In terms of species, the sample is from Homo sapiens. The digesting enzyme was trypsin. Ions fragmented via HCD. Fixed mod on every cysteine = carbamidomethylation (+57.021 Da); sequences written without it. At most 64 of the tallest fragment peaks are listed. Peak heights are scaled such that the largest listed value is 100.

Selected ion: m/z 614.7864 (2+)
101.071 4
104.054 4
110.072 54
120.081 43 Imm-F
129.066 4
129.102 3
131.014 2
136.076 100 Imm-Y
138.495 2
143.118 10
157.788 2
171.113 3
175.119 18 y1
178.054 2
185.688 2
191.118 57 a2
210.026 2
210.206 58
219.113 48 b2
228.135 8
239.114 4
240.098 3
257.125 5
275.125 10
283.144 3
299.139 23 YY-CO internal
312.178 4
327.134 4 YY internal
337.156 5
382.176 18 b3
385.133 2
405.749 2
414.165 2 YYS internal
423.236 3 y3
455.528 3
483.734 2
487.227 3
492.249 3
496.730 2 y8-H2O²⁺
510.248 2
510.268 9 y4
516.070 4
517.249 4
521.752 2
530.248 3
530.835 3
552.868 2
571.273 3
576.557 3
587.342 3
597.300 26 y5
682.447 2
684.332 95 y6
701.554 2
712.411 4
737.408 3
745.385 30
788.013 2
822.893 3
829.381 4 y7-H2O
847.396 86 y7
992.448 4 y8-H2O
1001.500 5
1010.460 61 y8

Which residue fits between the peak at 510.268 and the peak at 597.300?
A residue mass of 87.032, that of serine (S), matches the observed gap of 87.032.

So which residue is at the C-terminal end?
Arginine, symbol R.

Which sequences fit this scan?
1. AFYYSSSFTR	0.99

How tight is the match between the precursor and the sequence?
Error +1.8 ppm vs. calculated m/z 614.7853.

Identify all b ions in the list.
b2 and b3.

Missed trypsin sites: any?
Zero.

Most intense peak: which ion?
The ion Imm-Y accounts for m/z 136.076: the immonium ion of tyrosine.